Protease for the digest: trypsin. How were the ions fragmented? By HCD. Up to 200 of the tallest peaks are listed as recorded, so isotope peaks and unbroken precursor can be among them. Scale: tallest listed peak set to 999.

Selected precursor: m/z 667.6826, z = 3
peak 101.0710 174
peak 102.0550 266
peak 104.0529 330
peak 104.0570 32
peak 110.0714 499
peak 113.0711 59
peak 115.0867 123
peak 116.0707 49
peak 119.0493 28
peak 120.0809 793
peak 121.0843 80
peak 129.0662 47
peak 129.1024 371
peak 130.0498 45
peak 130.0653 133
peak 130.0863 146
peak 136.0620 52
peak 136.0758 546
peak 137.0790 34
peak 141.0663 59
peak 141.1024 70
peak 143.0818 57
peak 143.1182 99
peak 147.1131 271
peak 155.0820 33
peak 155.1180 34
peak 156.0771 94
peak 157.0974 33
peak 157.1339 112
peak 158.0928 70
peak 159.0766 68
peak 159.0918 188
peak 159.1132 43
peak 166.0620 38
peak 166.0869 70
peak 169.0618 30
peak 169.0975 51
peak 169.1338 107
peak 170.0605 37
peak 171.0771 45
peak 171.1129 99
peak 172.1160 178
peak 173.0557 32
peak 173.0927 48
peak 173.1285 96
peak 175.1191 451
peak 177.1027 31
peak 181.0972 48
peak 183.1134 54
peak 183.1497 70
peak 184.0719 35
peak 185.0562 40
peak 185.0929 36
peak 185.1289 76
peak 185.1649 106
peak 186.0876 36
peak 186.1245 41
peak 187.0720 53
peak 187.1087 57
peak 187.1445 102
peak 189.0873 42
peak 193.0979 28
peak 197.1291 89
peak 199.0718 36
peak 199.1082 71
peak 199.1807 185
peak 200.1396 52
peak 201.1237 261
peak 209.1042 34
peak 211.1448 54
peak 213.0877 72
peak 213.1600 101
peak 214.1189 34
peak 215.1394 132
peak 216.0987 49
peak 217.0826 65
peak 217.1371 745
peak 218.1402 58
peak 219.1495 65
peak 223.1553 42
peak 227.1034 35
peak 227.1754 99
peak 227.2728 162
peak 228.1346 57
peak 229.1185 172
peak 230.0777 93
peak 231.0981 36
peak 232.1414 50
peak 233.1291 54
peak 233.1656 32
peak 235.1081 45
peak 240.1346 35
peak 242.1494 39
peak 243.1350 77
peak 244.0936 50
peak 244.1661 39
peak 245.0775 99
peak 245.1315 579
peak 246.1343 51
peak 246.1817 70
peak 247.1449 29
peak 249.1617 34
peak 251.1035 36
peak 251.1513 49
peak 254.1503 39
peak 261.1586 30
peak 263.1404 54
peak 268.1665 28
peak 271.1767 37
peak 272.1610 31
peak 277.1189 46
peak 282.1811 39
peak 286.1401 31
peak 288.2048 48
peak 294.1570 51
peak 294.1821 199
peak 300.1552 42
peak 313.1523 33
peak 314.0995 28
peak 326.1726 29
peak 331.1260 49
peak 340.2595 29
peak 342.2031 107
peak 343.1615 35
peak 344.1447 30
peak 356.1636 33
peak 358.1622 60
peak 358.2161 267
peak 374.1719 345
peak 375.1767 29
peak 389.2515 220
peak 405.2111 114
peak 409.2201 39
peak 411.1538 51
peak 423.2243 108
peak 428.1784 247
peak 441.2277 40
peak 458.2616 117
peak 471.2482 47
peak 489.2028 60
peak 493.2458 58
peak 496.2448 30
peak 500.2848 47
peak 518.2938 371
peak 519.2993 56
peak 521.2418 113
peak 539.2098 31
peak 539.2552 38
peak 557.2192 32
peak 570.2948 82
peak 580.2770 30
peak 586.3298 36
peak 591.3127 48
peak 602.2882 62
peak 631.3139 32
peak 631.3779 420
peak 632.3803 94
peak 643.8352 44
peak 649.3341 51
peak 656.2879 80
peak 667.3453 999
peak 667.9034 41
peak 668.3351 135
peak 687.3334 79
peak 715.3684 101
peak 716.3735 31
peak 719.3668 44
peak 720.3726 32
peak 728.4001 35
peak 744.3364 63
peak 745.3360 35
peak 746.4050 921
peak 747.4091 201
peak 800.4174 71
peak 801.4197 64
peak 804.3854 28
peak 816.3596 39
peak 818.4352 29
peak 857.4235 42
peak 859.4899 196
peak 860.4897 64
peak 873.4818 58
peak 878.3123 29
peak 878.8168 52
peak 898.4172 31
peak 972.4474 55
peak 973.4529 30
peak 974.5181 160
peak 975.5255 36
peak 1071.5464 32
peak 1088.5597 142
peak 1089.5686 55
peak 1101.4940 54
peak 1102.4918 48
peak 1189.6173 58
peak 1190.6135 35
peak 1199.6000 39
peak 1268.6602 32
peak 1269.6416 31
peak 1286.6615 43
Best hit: MLLLDEPTNDLDIETLR [high]
Molecular formula: C86H145N21O31S | Calculated mass: 2000.0136 Da | Precursor error: +6.2 ppm | Bond coverage: 14 of 16 | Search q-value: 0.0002 | Measured neutral mass: 2000.026 Da | Specificity: one end was not made by the enzyme | Residues the ladder does not order: M1-L2, L4-D5
Peaks accounted for: {"102.0550": "immonium E", "104.0529": "immonium M", "158.0928": "y1-17", "175.1191": "y1", "186.1245": "y3-18(2+)", "217.1371": "a2", "218.1402": "a2 M+1", "245.1315": "b2", "246.1343": "b2 M+1", "271.1767": "y2-17", "288.2048": "y2", "313.1523": "internal PTN", "331.1260": "internal TND", "340.2595": "internal LLL", "342.2031": "internal LLD", "343.1615": "internal NDL", "344.1447": "internal DLD", "358.1622": "internal LDE", "358.2161": "b3", "389.2515": "y3", "428.1784": "internal PTND", "471.2482": "internal LLDE", "500.2848": "y4-18", "518.2938": "y4", "519.2993": "y4 M+1", "586.3298": "b5", "631.3779": "y5", "632.3803": "y5 M+1", "643.8352": "y11(2+)", "656.2879": "internal PTNDLD", "715.3684": "b6", "716.3735": "b6 M+1", "728.4001": "y6-18", "746.4050": "y6", "747.4091": "y6 M+1", "859.4899": "y7", "860.4897": "y7 M+1", "974.5181": "y8", "975.5255": "y8 M+1", "1088.5597": "y9", "1089.5686": "y9 M+1", "1189.6173": "y10", "1190.6135": "y10 M+1", "1268.6602": "y11-18", "1269.6416": "y11-17", "1286.6615": "y11"}